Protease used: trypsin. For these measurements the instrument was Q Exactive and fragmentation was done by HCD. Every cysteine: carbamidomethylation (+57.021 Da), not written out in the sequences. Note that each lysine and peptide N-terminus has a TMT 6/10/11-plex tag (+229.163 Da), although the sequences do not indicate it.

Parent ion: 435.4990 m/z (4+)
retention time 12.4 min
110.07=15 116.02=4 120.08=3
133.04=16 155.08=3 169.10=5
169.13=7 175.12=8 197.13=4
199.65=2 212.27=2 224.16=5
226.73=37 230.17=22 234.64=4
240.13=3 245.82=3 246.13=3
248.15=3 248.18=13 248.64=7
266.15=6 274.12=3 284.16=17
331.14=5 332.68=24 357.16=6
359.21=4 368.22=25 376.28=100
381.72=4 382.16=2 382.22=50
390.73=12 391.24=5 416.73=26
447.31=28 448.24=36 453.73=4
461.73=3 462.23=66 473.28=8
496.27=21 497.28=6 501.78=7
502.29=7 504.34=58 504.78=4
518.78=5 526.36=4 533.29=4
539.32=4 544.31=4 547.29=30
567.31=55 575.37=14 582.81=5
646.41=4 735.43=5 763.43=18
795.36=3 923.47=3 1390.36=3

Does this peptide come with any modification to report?
Negative.

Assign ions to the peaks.
  376.28 y1
  462.23 b6++
  504.34 y3
  567.31 b3
  382.22 b5++
  547.29 b8++
  447.31 y2
  332.68 b4++
  230.17 cleaved tag
  496.27 b2
  763.43 b5
  284.16 b3++
  133.04 C(cam) immonium
  110.07 H immonium
  575.37 y4
  248.64 b2++
  169.13 internal PV-CO
  497.28 b2 isotope
  357.16 internal PVC
  735.43 a5
  224.16 y2++
  169.10 internal AP
  518.78 b7++
  331.14 internal CLG
  582.81 b9++
  539.32 a3
  359.21 b1
  646.41 y5
  197.13 internal PV
  246.13 internal CL-CO
  923.47 b6
  274.12 internal CL

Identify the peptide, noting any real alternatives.
EHAPVCLGAAGAK
Match probability: 90%